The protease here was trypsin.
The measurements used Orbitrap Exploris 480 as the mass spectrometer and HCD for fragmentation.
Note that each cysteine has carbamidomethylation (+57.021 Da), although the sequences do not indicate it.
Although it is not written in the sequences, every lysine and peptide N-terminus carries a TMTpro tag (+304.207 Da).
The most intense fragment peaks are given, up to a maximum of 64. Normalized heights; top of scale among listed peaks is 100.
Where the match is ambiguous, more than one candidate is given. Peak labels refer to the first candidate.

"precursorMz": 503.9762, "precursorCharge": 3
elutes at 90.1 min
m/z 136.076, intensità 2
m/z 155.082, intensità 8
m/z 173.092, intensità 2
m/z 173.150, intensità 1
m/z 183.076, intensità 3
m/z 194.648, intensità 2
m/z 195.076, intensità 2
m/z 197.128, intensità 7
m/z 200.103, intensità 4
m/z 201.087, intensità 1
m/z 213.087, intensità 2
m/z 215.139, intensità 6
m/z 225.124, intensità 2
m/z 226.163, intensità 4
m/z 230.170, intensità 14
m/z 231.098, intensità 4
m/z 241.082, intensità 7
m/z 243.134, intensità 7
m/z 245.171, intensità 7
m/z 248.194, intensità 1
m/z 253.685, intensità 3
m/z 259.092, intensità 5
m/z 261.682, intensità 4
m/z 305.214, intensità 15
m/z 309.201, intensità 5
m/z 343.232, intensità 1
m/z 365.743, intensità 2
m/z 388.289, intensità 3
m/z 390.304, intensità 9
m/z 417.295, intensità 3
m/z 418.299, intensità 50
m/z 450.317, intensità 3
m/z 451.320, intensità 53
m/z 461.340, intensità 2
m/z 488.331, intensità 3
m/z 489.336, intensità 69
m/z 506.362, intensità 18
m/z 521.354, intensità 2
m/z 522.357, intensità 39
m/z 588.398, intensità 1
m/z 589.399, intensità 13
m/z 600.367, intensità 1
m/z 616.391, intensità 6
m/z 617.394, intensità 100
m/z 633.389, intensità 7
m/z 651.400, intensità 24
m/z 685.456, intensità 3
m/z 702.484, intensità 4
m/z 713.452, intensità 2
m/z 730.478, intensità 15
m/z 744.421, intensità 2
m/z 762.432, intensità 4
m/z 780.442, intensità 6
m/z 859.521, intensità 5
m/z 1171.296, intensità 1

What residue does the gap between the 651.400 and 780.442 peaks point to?
The peaks are 129.042 apart, matching glutamate (E) with residue mass 129.043.

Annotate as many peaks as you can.
173.092 -> EA-28 internal, 183.076 -> EA-18 internal, 200.103 -> AQ internal, 201.087 -> EA internal, 215.139 -> LE-28 internal, 225.124 -> LE-18 internal, 226.163 -> y1^2, 231.098 -> EE-28 internal, 241.082 -> EE-18 internal, 243.134 -> LE internal, 259.092 -> EE internal, 261.682 -> y2^2, 305.214 -> whole tag, 390.304 -> a1, 418.299 -> b1, 451.320 -> y1, 461.340 -> a2, 489.336 -> b2, 522.357 -> y2, 589.399 -> a3, 600.367 -> b3-17, 617.394 -> b3, 633.389 -> y3-18, 651.400 -> y3, 702.484 -> a4, 713.452 -> b4-17, 730.478 -> b4, 762.432 -> y4-18, 780.442 -> y4, 859.521 -> b5

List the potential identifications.
1. LAQLEEAK (prob. 99%)